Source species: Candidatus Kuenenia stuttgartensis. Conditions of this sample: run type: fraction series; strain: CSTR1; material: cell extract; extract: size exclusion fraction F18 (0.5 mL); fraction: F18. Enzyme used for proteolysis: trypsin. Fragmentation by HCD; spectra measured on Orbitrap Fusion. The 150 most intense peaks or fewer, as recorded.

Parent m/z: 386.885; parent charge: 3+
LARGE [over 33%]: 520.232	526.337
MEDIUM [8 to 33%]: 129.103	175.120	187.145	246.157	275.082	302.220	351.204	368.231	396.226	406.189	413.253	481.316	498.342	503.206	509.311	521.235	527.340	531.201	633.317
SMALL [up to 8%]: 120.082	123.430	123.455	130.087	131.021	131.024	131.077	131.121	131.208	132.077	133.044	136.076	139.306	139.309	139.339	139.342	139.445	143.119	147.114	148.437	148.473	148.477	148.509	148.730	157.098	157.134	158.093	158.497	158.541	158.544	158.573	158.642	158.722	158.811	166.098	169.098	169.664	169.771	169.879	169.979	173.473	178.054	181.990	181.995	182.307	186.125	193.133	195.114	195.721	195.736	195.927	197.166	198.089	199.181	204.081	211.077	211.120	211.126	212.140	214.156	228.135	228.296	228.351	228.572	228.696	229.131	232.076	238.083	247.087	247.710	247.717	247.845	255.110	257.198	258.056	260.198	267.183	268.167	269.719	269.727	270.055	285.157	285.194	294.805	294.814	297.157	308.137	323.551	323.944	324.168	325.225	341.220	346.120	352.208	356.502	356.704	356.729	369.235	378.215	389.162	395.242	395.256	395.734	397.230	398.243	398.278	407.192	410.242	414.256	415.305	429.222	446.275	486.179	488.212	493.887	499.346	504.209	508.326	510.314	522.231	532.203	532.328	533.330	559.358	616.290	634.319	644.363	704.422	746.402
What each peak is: int. GV-CO 129.10; Imm-C(cam) 133.04; int. GV 157.10; y_1-NH3 158.09; b_2-NH3 169.10; y_1 175.12; b_2 186.13; int. C(+57.02)A-CO 204.08; int. VQ 228.14; y_2-NH3 229.13; int. C(+57.02)A 232.08; y_2 246.16; int. NC(+57.02)-CO 247.09; a_3 257.20; b_3-H2O 267.18; b_3-NH3 268.17; int. NC(+57.02) 275.08; int. GVQ 285.16; b_3 285.19; int. VQI 341.22; int. NC(+57.02)A 346.12; b_7-H2O++ 368.23; y_3-NH3 389.16; b_4-H2O 395.24; b_4-NH3 396.23; b_4-NH3 13C 397.23; int. GVQI 398.24; y_3 406.19; y_3 13C 407.19; b_4 413.25; b_4 13C 414.26; y_7-NH3++ 429.22; a_5 498.34; a_5 13C 499.35; y_4-NH3 503.21; y_4-NH3 13C 504.21; b_5-H2O 508.33; b_5-NH3 509.31; b_5-NH3 13C 510.31; y_4 520.23; y_4 13C 521.24; b_5 526.34; b_5 13C 527.34; y_5-NH3 616.29; y_5 633.32; y_5 13C 634.32; y_6 746.40
Candidates, best first:
* KGVQIINC(+57.02)AR (prob. 99%)
Modified residues: carbamidomethylation on C8
Formula: C48H87N17O14S
Monoisotopic mass: 1157.6339 Da
Intensity explained: 64%
Cleavages seen: 8 of 9
Observed mass: 1157.633 Da
Residues the ladder does not order: K1-G2